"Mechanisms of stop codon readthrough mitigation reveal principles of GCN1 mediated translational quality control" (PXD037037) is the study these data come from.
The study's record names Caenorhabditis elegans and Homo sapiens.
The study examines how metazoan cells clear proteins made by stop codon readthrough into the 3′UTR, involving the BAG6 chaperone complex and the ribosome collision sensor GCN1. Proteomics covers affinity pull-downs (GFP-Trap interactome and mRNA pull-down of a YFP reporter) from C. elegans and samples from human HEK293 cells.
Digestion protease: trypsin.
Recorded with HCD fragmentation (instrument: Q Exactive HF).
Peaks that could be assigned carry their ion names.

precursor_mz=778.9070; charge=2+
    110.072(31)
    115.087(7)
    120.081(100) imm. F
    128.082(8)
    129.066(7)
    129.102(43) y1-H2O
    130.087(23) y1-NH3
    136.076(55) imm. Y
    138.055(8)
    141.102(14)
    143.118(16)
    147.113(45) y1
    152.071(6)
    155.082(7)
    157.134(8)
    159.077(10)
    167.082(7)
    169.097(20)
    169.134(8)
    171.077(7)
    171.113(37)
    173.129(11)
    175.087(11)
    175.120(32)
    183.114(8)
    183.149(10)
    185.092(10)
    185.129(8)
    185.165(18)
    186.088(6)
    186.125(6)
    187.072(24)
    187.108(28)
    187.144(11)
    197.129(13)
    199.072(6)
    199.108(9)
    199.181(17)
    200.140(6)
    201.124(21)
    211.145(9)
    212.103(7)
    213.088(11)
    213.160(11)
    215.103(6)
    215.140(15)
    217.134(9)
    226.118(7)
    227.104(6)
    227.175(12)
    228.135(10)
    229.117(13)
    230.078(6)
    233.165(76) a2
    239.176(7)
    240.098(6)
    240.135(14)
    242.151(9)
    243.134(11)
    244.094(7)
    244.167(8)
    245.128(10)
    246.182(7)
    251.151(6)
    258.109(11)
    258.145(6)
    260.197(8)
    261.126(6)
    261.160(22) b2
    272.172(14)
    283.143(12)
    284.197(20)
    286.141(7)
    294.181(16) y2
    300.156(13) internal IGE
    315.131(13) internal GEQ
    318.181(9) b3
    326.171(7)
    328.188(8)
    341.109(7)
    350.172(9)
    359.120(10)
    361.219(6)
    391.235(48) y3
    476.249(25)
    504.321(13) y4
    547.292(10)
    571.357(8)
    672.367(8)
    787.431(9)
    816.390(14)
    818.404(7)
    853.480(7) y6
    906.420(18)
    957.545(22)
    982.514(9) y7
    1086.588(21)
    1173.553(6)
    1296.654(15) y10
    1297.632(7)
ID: FIGEQEYK(cm)LPFK
Estimated confidence: 0.75
Other possibilities: none of these (0.25)